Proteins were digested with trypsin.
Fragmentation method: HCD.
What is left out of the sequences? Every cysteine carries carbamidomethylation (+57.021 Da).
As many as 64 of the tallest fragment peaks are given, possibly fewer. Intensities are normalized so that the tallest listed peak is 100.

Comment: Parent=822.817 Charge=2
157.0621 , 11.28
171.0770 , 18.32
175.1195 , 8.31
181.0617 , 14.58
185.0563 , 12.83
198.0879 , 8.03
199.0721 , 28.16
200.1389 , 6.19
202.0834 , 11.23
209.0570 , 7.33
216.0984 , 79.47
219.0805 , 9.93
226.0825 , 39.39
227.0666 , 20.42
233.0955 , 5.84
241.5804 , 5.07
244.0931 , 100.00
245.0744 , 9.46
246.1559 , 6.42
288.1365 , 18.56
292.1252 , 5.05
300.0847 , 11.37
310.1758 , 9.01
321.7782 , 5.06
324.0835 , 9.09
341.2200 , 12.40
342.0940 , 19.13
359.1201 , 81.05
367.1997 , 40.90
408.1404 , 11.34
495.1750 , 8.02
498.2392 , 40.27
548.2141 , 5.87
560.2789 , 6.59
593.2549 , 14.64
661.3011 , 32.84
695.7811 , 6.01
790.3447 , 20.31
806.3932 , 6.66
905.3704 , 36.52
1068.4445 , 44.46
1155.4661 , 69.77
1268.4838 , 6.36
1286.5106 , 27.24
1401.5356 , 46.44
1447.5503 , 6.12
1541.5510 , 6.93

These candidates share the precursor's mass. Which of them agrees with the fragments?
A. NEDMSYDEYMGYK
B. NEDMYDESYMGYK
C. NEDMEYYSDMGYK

A, that is, NEDMSYDEYMGYK. Tally of matched b and y ions: 12 for A, 9 for B and 8 for C.

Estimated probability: 0.99
Annotated peaks:
a2: 216.0984
MS internal: 219.0805
b2-H2O: 226.0825
b2-NH3: 227.0666
b2: 244.0931
y2: 310.1758
b3-NH3: 342.0940
b3: 359.1201
y3: 367.1997
YDE internal: 408.1404
SYDE internal: 495.1750
y4: 498.2392
y5: 661.3011
y6: 790.3447
y7: 905.3704
y8: 1068.4445
y9: 1155.4661
y10: 1286.5106
y11: 1401.5356